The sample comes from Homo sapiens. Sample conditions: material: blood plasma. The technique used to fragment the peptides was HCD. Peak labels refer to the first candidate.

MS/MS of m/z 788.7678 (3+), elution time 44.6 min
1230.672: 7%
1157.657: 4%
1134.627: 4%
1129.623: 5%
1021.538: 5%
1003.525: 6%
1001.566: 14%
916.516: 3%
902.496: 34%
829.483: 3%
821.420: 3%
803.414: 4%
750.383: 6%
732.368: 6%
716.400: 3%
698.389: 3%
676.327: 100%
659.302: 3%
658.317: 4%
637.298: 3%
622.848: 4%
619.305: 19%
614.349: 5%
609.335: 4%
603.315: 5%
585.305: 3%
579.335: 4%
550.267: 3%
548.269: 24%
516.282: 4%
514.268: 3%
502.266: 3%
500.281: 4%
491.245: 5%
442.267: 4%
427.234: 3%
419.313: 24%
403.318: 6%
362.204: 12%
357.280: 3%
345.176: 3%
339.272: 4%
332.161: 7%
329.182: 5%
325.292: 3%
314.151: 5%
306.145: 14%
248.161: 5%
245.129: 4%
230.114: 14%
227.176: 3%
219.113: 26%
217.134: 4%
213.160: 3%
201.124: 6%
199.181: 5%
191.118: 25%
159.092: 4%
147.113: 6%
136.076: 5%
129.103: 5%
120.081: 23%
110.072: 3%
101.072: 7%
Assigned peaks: y7 (676.327), y9 (902.496), b2 (219.113), a2 (191.118), y5 (548.269), Imm-F (120.081), y6 (619.305), y10 (1001.566), b3 (306.145), int. TQ (230.114), y3 (362.204), Imm-Q (101.072), int. FSP (332.161), y12 (1230.672), b7 (750.383), b10-H2O (1003.525), y1 (147.113), b7-H2O (732.368), int. SI (201.124), y2 (248.161), int. PFSIAS (603.315), int. LL-CO (199.181), y1-H2O (129.103), int. TQV (329.182), y4 (491.245), b10 (1021.538), int. FSP-H2O (314.151), y11 (1129.623), int. PF-CO (217.134), int. PFSIA (516.282), int. LTQV (442.267), y7-H2O (658.317), int. PF (245.129), b8-H2O (803.414), b11 (1134.627), b5 (550.267), b8 (821.420), b6 (637.298), int. LL (227.176), int. VL (213.160), y3-NH3 (345.176), y7-NH3 (659.302)
Leading candidate: AFSPFSIASLLTQVLLGAGENTK
How sure: firm
Other contenders: none in contention
PTMs: none
Formula: C108H174N26O33
Theoretical neutral mass: 2363.2737 Da
Cleavages seen: 18 of 22
Protein match: Plasma protease C1 inhibitor (SERPING1, P05155)
Position in protein: 168-190
Protein's organism: Homo sapiens